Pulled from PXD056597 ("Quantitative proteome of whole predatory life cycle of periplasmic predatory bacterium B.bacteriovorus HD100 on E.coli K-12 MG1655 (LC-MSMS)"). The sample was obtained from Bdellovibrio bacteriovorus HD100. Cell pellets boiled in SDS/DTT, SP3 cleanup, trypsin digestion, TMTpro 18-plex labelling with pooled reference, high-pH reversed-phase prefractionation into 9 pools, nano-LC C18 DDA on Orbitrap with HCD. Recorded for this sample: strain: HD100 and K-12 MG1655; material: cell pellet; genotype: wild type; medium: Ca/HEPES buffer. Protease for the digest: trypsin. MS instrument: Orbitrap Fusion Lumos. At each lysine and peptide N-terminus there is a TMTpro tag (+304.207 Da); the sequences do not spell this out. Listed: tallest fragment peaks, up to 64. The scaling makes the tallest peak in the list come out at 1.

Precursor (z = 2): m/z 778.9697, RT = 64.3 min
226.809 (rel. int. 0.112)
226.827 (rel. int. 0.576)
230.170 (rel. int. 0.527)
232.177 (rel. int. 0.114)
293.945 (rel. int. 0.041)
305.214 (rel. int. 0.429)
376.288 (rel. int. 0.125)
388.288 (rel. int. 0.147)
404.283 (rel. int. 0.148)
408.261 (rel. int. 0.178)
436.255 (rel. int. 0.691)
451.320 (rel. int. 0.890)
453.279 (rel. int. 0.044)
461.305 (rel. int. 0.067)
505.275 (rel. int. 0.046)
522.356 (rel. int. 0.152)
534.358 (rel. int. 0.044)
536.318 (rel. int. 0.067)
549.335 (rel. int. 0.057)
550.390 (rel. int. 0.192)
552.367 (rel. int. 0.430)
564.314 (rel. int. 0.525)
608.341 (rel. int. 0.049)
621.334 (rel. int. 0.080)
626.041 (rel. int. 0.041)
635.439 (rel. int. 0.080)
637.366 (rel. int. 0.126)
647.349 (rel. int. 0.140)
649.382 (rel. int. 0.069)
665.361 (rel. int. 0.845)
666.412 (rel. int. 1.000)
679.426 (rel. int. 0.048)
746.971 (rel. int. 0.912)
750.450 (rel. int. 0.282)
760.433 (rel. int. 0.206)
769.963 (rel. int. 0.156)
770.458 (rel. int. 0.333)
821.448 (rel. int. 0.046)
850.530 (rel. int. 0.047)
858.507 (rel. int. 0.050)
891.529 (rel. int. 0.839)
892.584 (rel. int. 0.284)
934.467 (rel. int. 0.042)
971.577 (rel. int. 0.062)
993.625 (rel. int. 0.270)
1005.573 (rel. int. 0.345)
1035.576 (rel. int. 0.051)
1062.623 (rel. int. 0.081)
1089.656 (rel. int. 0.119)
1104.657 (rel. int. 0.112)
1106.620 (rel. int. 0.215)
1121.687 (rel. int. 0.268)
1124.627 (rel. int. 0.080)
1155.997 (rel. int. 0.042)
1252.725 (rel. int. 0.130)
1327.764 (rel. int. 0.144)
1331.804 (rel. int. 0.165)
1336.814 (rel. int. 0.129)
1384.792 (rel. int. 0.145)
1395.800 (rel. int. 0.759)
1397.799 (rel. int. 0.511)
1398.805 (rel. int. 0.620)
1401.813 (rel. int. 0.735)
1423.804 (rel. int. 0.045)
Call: MQTIINTK
Est. probability: 0.99
Calculated monoisotopic mass: 1555.9253 Da
Precursor mass error: -0.3 ppm
Intensity explained: 52%
Bonds covered: 6 of 7
Protein: Alkyl hydroperoxide reductase C (ahpC, Q6MK92)
Residues: 1-8
Measured neutral mass: 1555.925 Da
Annotation:
226.809 (rel. int. 0.112) n/a
226.827 (rel. int. 0.576) n/a
230.170 (rel. int. 0.527) n/a
232.177 (rel. int. 0.114) n/a
293.945 (rel. int. 0.041) n/a
305.214 (rel. int. 0.429) tag ion
376.288 (rel. int. 0.125) n/a
388.288 (rel. int. 0.147) n/a
404.283 (rel. int. 0.148) n/a
408.261 (rel. int. 0.178) a1
436.255 (rel. int. 0.691) b1
451.320 (rel. int. 0.890) y1
453.279 (rel. int. 0.044) n/a
461.305 (rel. int. 0.067) n/a
505.275 (rel. int. 0.046) n/a
522.356 (rel. int. 0.152) n/a
534.358 (rel. int. 0.044) y2-H2O
536.318 (rel. int. 0.067) a2
549.335 (rel. int. 0.057) n/a
550.390 (rel. int. 0.192) n/a
552.367 (rel. int. 0.430) y2
564.314 (rel. int. 0.525) b2
608.341 (rel. int. 0.049) n/a
621.334 (rel. int. 0.080) n/a
626.041 (rel. int. 0.041) n/a
635.439 (rel. int. 0.080) n/a
637.366 (rel. int. 0.126) a3
647.349 (rel. int. 0.140) b3-H2O
649.382 (rel. int. 0.069) y3-NH3
665.361 (rel. int. 0.845) b3
666.412 (rel. int. 1.000) y3
679.426 (rel. int. 0.048) n/a
746.971 (rel. int. 0.912) n/a
750.450 (rel. int. 0.282) n/a
760.433 (rel. int. 0.206) b4-H2O
769.963 (rel. int. 0.156) p-H2O^2
770.458 (rel. int. 0.333) p-NH3^2
821.448 (rel. int. 0.046) n/a
850.530 (rel. int. 0.047) n/a
858.507 (rel. int. 0.050) n/a
891.529 (rel. int. 0.839) b5
892.584 (rel. int. 0.284) y5
934.467 (rel. int. 0.042) n/a
971.577 (rel. int. 0.062) n/a
993.625 (rel. int. 0.270) y6
1005.573 (rel. int. 0.345) b6
1035.576 (rel. int. 0.051) n/a
1062.623 (rel. int. 0.081) n/a
1089.656 (rel. int. 0.119) n/a
1104.657 (rel. int. 0.112) y7-NH3
1106.620 (rel. int. 0.215) b7
1121.687 (rel. int. 0.268) y7
1124.627 (rel. int. 0.080) n/a
1155.997 (rel. int. 0.042) n/a
1252.725 (rel. int. 0.130) n/a
1327.764 (rel. int. 0.144) n/a
1331.804 (rel. int. 0.165) n/a
1336.814 (rel. int. 0.129) n/a
1384.792 (rel. int. 0.145) n/a
1395.800 (rel. int. 0.759) n/a
1397.799 (rel. int. 0.511) n/a
1398.805 (rel. int. 0.620) n/a
1401.813 (rel. int. 0.735) n/a
1423.804 (rel. int. 0.045) n/a
Probable co-eluting peptide: VGM[+15.9949]VNTLAK, 2+, precursor 778.97. Ions: 461.305 (b2), 522.356 (y2), 608.341 (b3), 635.439 (y3), 821.448 (b5), 850.530 (y5), 1035.576 (b7)